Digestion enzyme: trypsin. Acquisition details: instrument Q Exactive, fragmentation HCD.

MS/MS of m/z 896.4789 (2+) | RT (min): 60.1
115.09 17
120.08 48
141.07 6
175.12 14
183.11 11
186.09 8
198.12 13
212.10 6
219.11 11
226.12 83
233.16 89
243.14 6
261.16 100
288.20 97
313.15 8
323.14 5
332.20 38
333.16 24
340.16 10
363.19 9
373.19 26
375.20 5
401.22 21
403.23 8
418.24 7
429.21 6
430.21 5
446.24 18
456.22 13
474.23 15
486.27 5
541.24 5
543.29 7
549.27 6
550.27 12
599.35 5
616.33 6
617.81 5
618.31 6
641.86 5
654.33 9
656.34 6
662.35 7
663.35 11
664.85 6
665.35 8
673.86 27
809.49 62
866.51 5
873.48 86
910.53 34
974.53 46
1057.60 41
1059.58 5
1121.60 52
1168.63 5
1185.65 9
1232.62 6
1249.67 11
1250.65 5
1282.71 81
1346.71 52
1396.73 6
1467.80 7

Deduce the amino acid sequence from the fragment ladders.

A neutral mass of 1790.943 Da follows from the precursor at m/z 896.4789 with charge 2+.

From a start of water plus a proton (19.018), the y ions read from the C-terminal end:
y1 175.12: +156.10 = R
y2 288.20: +113.08 = L/I
y3 403.23: +115.03 = D
y4 550.27: +147.04 = M(+15.99)
y5 663.35: +113.08 = L/I
y7 873.48: +210.13 = a gap, perhaps L/I + P
y8 974.53: +101.05 = T
y9 1121.60: +147.07 = F
y11 1346.71: +225.11 = a gap, perhaps P + Q
How far from the last y ion to MH+? 445.24 = an unresolved gap

Start at 1.007 (a proton) and follow the b series from the N-terminus:
b2 261.16: +260.15 = a gap, perhaps F + L/I
b3 332.20: +71.04 = A
b4 446.24: +114.04 = N
b5 543.29: +97.05 = P

Joining the ladders at b 543.29 and y 1121.60: 128.07 = Q

The steps fix [260.15 Da]ANPQFT[210.13 Da]LM[Oxidation]DLR, where a mass stands for residues that they leave open. Mass does not tell L from I, so L stands for either.

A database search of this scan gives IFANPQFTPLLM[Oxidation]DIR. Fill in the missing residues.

IF weighs 260.152, for the gap of 260.15.
PL weighs 210.137, for the gap of 210.13.
Its calculated mass is 1790.939 Da, and the precursor gives 1790.943.

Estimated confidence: confident, 99%
Assignments:
ion	m/z
immonium F	120.08
y1	175.12
internal AN	186.09
internal PQ-CO	198.12
internal NP	212.10
internal FA	219.11
internal PQ	226.12
a2	233.16
b2	261.16
y2	288.20
b3	332.20
internal FAN	333.16
internal NPQ	340.16
internal PQF	373.19
y3	403.23
a4	418.24
b4-NH3	429.21
internal FANP	430.21
b4	446.24
internal PQFT	474.23
y4-CH4SO	486.27
b5	543.29
y4	550.27
y5-CH4SO	599.35
y10-H2O++	616.33
y11-CH4SO++	641.86
b6-NH3	654.33
y5	663.35
y11-H2O++	664.85
y11-H2O++ iso1	665.35
y11++	673.86
y7-CH4SO	809.49
y7	873.48
y8-CH4SO	910.53
y8	974.53
y9-CH4SO	1057.60
y9	1121.60
y10-CH4SO	1185.65
y10-NH3	1232.62
y11-CH4SO	1282.71
y11	1346.71
y13-CH4SO	1467.80